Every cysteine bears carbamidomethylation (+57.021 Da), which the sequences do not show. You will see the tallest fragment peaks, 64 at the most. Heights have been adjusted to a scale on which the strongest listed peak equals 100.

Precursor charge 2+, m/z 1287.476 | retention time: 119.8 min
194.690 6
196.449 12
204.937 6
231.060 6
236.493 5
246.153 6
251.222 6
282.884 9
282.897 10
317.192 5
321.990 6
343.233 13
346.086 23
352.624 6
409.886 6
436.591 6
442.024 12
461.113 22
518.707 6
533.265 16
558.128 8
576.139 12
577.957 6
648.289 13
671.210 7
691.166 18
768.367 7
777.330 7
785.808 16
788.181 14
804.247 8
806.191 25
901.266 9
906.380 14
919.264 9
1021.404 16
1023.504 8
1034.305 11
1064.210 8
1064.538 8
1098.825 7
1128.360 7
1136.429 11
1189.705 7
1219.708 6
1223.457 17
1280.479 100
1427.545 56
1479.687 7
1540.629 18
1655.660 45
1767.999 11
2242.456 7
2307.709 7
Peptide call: DDDDDDDIDLFGSDDEEDSEAAR
Confidence: almost certain, 99%
Next best: nothing close
PTMs: none | Formula: C100H144N26O54 | Calculated monoisotopic mass: 2572.9321 Da | Intensity explained: 66% | Bond coverage: 19 of 22 | Source protein: Elongation factor 1-beta (EEF1B2, A0A671YXD7) | Residues: 97-119 | Measured neutral mass: 2572.937 Da | Order not shown by the fragments: S19-E20, A22-R23
Annotated peaks:
* 1280.48 = y12
* 1427.55 = y13
* 1655.66 = y15
* 806.19 = b7
* 346.09 = b3
* 461.11 = b4
* 691.17 = b6
* 1540.63 = y14
* 1223.46 = y11
* 1021.40 = y9
* 533.27 = y5
* 906.38 = y8
* 788.18 = b7-18
* 648.29 = y6
* 576.14 = b5
* 1034.31 = b9
* 1136.43 = y10
* 901.27 = b8-18
* 558.13 = b5-18
* 777.33 = y7
* 246.15 = y2
* 231.06 = b2
* 317.19 = y3

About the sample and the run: The sample comes from Sparus aurata. Digestion of the proteins employed trypsin. Data acquired on Q Exactive.